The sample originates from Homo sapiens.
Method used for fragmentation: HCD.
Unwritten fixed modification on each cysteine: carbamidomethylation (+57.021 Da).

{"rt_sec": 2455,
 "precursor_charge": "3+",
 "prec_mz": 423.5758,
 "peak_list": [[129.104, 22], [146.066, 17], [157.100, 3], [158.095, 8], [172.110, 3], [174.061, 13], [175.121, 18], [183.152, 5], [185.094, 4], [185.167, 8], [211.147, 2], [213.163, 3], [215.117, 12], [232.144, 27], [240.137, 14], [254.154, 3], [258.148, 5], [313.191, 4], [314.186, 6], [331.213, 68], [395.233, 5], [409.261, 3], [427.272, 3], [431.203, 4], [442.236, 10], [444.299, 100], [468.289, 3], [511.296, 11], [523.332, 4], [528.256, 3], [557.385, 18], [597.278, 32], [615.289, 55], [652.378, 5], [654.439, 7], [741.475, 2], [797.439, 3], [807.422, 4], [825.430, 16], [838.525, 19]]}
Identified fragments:
129.10 internal VG-CO
146.07 a1
157.10 internal VG
158.10 y1-NH3
174.06 b1
175.12 y1
183.15 internal PL-CO
185.09 internal PS
185.17 internal LV-CO
211.15 internal PL
213.16 internal LV
215.12 y2-NH3
232.14 y2
240.14 internal EK-H2O
258.15 internal EK
313.19 internal KPS
314.19 y3-NH3
331.21 y3
395.23 internal PSPL
427.27 y4-NH3
431.20 b3
442.24 internal EKPS
444.30 y4
528.26 b4
557.39 y5
597.28 b5-H2O
615.29 b5
654.44 y6
741.48 y7
797.44 a7
807.42 b7-H2O
825.43 b7
838.53 y8
Best match: [Acetyl]-MEKPSPLLVGR (99%)
Mods: acetylation on the N-terminus
Chemical formula: C56H97N15O16S
Bonds covered: 9 of 10
Neutral mass: 1267.706 Da
Residues whose order the peaks leave open: E2-K3